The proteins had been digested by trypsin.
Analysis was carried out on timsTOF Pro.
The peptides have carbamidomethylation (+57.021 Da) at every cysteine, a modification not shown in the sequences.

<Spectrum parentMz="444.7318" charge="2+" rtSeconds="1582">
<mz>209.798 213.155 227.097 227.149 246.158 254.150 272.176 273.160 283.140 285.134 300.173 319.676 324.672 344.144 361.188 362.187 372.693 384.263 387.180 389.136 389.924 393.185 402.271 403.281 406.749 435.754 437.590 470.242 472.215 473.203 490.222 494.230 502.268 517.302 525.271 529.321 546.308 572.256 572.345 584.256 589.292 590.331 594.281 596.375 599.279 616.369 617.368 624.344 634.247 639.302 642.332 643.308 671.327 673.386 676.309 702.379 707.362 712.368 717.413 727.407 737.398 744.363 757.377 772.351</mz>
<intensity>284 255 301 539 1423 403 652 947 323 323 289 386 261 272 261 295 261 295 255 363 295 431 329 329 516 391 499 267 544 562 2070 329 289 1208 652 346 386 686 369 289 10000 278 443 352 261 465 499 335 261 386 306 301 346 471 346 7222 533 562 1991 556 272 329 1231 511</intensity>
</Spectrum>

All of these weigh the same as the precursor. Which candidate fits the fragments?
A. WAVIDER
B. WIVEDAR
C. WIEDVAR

WIVEDAR, option B.

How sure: 99%
Fragment ions:
y2 +AR: 246.158
y3 +D: 361.188
y4 +E: 490.222
y5 +V: 589.292
y6 +I: 702.379
b2 +WI: 300.173
b5 +VED: 643.308
y4-18: 472.215
y4-17: 473.203
y5-17: 572.256
a2: 272.176
VED internal: 344.144